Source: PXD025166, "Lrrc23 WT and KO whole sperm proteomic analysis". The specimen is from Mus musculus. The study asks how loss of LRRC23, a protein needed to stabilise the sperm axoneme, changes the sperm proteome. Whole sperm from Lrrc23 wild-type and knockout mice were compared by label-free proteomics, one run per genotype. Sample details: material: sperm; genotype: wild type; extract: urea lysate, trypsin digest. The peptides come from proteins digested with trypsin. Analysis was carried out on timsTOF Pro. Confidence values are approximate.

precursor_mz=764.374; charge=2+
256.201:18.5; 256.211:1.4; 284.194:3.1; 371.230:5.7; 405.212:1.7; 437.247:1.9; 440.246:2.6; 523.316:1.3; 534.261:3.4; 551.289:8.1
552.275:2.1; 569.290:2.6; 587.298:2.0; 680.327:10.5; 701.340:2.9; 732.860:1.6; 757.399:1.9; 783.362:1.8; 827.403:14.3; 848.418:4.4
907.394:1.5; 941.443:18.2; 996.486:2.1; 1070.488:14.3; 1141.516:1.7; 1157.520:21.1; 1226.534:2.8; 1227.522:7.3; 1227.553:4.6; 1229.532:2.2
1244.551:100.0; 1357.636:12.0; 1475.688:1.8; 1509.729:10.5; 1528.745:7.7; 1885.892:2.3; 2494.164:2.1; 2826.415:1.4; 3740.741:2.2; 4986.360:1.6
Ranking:
  (cam)-LISSENFENYVR, 0.80
Neutral mass: 1526.733 Da
Explained peaks: 437.247 [y3]; 551.289 [y4]; 680.327 [y5]; 827.403 [y6]; 941.443 [y7]; 1070.488 [y8]; 1157.520 [y9]; 1244.551 [y10]; 1357.636 [y11]; 284.194 [b2]; 371.230 [b3]; 587.298 [b5]; 701.340 [b6]; 848.418 [b7]; 534.261 [y4-NH3]; 1226.534 [y10-H2O]; 1227.522 [y10-NH3]; 440.246 [b4-H2O]; 569.290 [b5-H2O]; 256.201 [a2]